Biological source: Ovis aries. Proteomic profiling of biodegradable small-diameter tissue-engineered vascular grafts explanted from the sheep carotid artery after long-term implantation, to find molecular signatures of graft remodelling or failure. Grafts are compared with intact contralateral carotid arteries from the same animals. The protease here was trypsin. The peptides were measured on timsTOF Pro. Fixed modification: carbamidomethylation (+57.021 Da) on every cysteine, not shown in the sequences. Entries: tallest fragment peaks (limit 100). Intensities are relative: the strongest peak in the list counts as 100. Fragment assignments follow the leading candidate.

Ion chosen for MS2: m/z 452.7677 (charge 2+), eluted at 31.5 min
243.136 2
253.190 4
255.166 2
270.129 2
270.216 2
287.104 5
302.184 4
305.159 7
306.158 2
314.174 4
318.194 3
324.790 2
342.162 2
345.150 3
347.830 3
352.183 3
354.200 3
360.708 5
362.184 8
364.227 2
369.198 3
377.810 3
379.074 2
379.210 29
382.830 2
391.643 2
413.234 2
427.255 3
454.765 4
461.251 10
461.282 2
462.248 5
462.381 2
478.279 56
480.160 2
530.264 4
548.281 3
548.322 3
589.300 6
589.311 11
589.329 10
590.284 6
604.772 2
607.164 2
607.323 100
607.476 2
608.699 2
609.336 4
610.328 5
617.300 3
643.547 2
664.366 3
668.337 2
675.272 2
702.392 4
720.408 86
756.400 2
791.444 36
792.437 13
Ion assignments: 379.21 (y3 +GFR), 478.28 (y4 +V), 607.32 (y5 +E), 720.41 (y6 +I), 360.71 (y6²⁺), 791.44 (y7 +A), 427.26 (b4), 305.16 (y2-NH3), 362.18 (y3-NH3), 461.25 (y4-NH3), 589.31 (y5-H2O), 702.39 (y6-H2O), 270.22 (a3), 243.14 (int IE), 314.17 (int AIE)
Ranked matches:
  LAIEVGFR, 0.99
Chemical formula: C42H69N11O11
Bonds covered: 5 of 7
Observed mass: 903.521 Da
Stretches of unproven order: G6-R8